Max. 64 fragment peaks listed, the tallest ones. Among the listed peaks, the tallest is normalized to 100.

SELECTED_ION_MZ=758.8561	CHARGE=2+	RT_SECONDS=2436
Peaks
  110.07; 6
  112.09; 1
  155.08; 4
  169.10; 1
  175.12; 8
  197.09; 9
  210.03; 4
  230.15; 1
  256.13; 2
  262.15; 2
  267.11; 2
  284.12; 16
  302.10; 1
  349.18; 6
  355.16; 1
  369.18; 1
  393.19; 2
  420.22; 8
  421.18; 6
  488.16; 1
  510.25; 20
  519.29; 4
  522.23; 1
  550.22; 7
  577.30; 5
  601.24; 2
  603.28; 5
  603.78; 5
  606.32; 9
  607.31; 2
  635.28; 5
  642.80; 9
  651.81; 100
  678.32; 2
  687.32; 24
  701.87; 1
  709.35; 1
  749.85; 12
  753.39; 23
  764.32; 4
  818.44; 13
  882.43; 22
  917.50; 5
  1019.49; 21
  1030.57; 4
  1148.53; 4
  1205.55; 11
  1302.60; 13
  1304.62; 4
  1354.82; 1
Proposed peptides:
1) (ac)-TAPGEHEFSVASSR: 0.99
Mods: acetylation on the N-terminus
Chemical formula: C64H97N19O24
Mass error: +1.5 ppm
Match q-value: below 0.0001
From protein: ADP-ribose pyrophosphatase (RAM_30835, A0A9R0P1N6)
Residues: 2-15
Protein's organism: Amycolatopsis mediterranei
Observed mass: 1515.698 Da
Ion assignments: {"y12²⁺": 651.81, "y13²⁺": 687.32, "y7": 753.39, "y8": 882.43, "y9": 1019.49, "y9²⁺": 510.25, "PGE internal": 284.12, "y12": 1302.60, "precursor-H2O²⁺": 749.85, "y11": 1205.55, "y6": 606.32, "y12-H2O²⁺": 642.80, "b2-H2O": 197.09, "y4": 420.22, "y1": 175.12, "PGEHE internal": 550.22, "PGEH internal": 421.18, "y3": 349.18, "imm(H)": 110.07, "y11²⁺ M+1": 603.78, "y11²⁺": 603.28, "b6": 635.28, "y5": 519.29, "b7": 764.32, "PG internal": 155.08, "y10": 1148.53, "EH internal": 267.11, "y13-H2O²⁺": 678.32, "y2": 262.15, "b4": 369.18, "imm(R-NH3)": 112.09, "AP internal": 169.10}

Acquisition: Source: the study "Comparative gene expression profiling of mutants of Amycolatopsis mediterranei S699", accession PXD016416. The specimen is from Amycolatopsis mediterranei S699. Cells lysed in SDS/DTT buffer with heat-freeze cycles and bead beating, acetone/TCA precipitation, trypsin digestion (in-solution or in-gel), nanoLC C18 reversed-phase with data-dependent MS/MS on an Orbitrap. Sample details: material: cells. Protease: trypsin. Run on Q Exactive.